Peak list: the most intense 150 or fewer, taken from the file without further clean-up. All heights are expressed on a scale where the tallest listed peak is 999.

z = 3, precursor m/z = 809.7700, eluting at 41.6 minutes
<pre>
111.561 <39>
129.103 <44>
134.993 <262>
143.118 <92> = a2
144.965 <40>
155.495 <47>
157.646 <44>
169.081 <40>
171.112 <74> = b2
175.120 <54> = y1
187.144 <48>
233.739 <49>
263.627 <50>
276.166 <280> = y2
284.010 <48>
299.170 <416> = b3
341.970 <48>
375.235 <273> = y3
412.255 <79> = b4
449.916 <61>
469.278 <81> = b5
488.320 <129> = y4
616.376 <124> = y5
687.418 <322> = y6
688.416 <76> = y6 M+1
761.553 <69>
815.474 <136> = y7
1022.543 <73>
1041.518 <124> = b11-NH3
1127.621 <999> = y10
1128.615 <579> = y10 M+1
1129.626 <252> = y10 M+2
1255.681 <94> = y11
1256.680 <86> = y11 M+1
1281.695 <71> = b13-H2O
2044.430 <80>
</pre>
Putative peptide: GLQLGQTSTATIQPSQQAQIVTR as its M+1 isotope (medium) / GLQLGQ(deam)TSTATIQPSQQAQIVTR (very low)
Either deamidation, or the instrument picked a heavier isotope.
Protein: TOX high mobility group box family member 4 (TOX4, O94842)

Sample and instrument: The analysed material came from Homo sapiens. Proteins were digested with trypsin. Fragment ions were generated by HCD.